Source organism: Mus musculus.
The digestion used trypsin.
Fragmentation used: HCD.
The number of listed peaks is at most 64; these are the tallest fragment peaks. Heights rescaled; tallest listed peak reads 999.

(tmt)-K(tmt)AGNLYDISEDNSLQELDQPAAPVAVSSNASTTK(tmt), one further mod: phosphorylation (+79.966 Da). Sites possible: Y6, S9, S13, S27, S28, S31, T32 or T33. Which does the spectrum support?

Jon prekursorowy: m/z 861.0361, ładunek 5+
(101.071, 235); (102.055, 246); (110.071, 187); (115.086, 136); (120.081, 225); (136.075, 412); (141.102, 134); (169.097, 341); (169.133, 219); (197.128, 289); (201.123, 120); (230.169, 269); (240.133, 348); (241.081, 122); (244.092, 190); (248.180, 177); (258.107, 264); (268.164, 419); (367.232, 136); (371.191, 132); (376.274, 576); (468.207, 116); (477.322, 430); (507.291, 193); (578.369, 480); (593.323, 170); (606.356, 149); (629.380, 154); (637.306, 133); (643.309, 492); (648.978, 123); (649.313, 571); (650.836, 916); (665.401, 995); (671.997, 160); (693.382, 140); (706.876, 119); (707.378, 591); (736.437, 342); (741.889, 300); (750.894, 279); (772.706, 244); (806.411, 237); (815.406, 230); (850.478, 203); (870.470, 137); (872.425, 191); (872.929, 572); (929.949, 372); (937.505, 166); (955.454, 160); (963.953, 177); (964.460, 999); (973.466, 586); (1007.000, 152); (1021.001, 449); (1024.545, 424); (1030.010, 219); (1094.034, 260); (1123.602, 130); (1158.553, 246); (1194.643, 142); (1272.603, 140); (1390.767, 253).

The answer is Y6, corresponding to (tmt)-K(tmt)AGNLY(ph)DISEDNSLQELDQPAAPVAVSSNASTTK(tmt). Fits Y6, not S9: b6++ at 593.323, b7++ at 650.836 and b8++ at 707.378. Take b7++ at 650.836, b8++ at 707.378 and b11++ at 872.929: this evidence fits Y6 and not S13. Compatible with b7++ at 650.836, b8++ at 707.378 and b13++ at 973.466: Y6. Not compatible: S27.

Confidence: 0.99
Peak annotations: 101.071 (Q immonium) | 102.055 (E immonium) | 136.075 (Y immonium) | 141.102 (int PA-CO) | 169.097 (int PA) | 169.133 (int PV-CO) | 197.128 (int PV) | 201.123 (int IS) | 230.169 (cleaved tag) | 240.133 (int PAA) | 244.092 (int DQ) | 258.107 (int QE) | 268.164 (int APV) | 367.232 (int PVAV) | 371.191 (int LQE) | 376.274 (y1+) | 477.322 (y2+) | 507.291 (int PAAPVA) | 578.369 (y3+) | 593.323 (b6++) | 650.836 (b7++) | 665.401 (y4+) | 707.378 (b8++) | 736.437 (y5+) | 741.889 (b9-H2O++) | 750.894 (b9++) | 806.411 (b10-H2O++) | 850.478 (y6+) | 870.470 (y16-H2O++) | 872.929 (b11++) | 929.949 (b12++) | 937.505 (y7+) | 964.460 (b13-H2O++) | 973.466 (b13++) | 1021.001 (b14-H2O++) | 1024.545 (y8+) | 1030.010 (b14++) | 1094.034 (b15++) | 1123.602 (y9+) | 1158.553 (b16++) | 1194.643 (y10+) | 1272.603 (b18++) | 1390.767 (y12+)